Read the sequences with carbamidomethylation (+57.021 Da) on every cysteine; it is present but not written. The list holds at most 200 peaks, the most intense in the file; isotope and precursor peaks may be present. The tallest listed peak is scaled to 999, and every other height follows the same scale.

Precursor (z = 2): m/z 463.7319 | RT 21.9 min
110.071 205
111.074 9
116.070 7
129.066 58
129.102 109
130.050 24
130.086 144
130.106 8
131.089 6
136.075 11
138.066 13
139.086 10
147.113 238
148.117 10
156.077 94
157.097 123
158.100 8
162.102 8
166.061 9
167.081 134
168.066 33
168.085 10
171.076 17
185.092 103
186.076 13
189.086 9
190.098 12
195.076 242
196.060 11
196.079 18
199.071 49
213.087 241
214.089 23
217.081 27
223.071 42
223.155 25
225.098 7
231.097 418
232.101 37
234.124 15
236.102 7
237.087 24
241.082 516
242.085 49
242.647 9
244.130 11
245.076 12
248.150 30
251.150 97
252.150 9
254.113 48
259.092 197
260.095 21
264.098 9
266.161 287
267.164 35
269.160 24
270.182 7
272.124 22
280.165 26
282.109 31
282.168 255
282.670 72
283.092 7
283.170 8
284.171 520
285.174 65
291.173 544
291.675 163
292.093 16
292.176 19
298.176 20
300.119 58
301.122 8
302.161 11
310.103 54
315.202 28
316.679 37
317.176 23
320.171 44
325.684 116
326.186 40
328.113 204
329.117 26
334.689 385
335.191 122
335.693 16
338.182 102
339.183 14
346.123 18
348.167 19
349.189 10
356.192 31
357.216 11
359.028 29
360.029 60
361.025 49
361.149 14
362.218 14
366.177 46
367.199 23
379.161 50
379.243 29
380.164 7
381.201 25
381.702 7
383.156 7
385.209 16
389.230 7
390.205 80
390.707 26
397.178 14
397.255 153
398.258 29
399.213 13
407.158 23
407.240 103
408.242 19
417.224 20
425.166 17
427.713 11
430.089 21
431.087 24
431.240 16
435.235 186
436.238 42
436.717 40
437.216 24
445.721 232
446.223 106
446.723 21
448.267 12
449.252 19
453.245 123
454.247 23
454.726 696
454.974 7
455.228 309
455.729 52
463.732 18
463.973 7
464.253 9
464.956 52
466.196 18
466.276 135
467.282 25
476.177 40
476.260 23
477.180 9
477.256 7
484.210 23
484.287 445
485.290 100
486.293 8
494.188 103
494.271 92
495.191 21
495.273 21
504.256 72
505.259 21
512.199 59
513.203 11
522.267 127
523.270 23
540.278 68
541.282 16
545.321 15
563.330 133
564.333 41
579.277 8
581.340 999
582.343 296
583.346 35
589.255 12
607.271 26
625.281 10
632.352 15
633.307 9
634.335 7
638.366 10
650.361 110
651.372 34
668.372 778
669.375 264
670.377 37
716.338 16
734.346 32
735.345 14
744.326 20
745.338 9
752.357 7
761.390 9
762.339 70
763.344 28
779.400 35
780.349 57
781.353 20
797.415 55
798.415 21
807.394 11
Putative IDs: {"EESPSLHK": 0.99}
Modifications: none
Elemental formula: C39H63N11O15
Calculated mass: 925.4505 Da
Matched intensity: 76%
Cleavages seen: 7 of 7
Protein: tRNA-dihydrouridine(20) synthase [NAD(P)+]-like (DUS2, Q9NX74)
Location: 443-450
Organism: Homo sapiens
Residues the ladder does not order: none
Fragment ions: 110.071: imm. H | 111.074: imm. H 13C | 129.102: y1-H2O | 130.086: y1-NH3 | 130.106: y1-H2O 13C | 131.089: y1-NH3 13C | 147.113: y1 | 148.117: y1 13C | 157.097: int. SP-CO | 158.100: int. SP-CO 13C | 167.081: int. SP-H2O | 168.085: int. SP-H2O 13C | 185.092: int. SP | 189.086: int. ES-CO | 199.071: int. ES-H2O | 217.081: int. ES | 223.155: int. LH-CO | 231.097: a2 | 232.101: a2 13C | 241.082: b2-H2O | 242.085: b2-H2O 13C | 242.647: y4++ | 251.150: int. LH | 254.113: int. SPS-H2O | 259.092: b2 | 260.095: b2 13C | 266.161: y2-H2O | 267.164: y2-H2O 13C | 272.124: int. SPS | 280.165: int. PSL-H2O | 282.168: y5-H2O++ | 282.670: y5-H2O++ 13C | 283.170: y5-H2O++ 13C2 | 284.171: y2 | 285.174: y2 13C | 291.173: y5++ | 291.675: y5++ 13C | 292.176: y5++ 13C2 | 298.176: int. PSL | 320.171: int. SLH-H2O | 325.684: y6-H2O++ | 326.186: y6-H2O++ 13C | 328.113: b3-H2O | 329.117: b3-H2O 13C | 334.689: y6++ | 335.191: y6++ 13C | 335.693: y6++ 13C2 | 338.182: int. SLH | 339.183: int. SLH 13C | 346.123: b3 | 379.243: y3-H2O | 385.209: int. SPSL | 390.205: y7-H2O++ | 390.707: y7-H2O++ 13C | 397.255: y3 | 398.258: y3 13C | 399.213: y7++ | 425.166: b4-H2O | 435.235: int. PSLH | 436.238: int. PSLH 13C | 454.726: p-H2O++ | 455.228: p-H2O++ 13C | 455.729: p-H2O++ 13C2 | 463.732: p++ | 466.276: y4-H2O | 467.282: y4-H2O 13C | 484.287: y4 | 485.290: y4 13C | 486.293: y4 13C2 | 512.199: b5-H2O | 513.203: b5-H2O 13C | 563.330: y5-H2O | 564.333: y5-H2O 13C | 581.340: y5 | 582.343: y5 13C | 583.346: y5 13C2 | 625.281: b6-H2O | 650.361: y6-H2O | 668.372: y6 | 669.375: y6 13C | 670.377: y6 13C2 | 752.357: a7 | 762.339: b7-H2O | 763.344: b7-H2O 13C | 779.400: y7-H2O | 780.349: b7 | 781.353: b7 13C | 797.415: y7 | 798.415: y7 13C

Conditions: Organism(s): Homo sapiens. Tandem mass spectra were obtained by HCD.